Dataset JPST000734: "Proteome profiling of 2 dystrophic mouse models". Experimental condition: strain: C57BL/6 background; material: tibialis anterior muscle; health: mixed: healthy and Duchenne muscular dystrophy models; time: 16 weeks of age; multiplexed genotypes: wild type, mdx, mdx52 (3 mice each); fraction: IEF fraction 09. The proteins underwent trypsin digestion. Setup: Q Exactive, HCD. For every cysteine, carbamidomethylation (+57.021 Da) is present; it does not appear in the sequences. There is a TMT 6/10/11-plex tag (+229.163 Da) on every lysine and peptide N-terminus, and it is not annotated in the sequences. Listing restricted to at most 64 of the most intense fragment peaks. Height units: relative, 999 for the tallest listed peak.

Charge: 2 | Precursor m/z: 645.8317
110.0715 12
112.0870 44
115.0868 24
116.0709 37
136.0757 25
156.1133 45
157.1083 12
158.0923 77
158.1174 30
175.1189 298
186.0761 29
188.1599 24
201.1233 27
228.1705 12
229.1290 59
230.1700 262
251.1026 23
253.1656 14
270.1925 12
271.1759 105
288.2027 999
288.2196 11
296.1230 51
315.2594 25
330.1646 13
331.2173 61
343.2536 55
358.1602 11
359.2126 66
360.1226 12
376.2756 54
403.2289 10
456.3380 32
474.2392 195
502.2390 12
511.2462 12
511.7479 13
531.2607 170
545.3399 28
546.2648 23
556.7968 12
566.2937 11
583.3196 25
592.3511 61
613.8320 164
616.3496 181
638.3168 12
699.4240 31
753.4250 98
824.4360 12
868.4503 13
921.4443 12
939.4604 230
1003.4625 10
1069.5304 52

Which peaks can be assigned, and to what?
y1 175.1189
y2 288.2027
y3 403.2289
b1 359.2126
b2 474.2392
b3 531.2607
b7 1003.4625
y1-H2O 157.1083
y1-NH3 158.0923
y2-H2O 270.1925
y2-NH3 271.1759
y5-CH4SO 583.3196
y7-CH4SO 753.4250
y8-CH4SO 868.4503
b6-CH4SO 824.4360
b7-CH4SO 939.4604
a1 331.2173
p-CH4SO++ 613.8320
int(PM(+15.99)D) 360.1226
imm. R-NH3 112.0870
cleaved tag 230.1700

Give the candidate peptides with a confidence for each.
EDGLPM(+15.99)DLR (99%)

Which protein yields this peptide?
Coiled-coil domain-containing protein 141 (Ccdc141, E9Q8Q6), residues 1174 to 1182.

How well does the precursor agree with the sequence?
Calculated m/z: 645.8317; error: 0.0 ppm.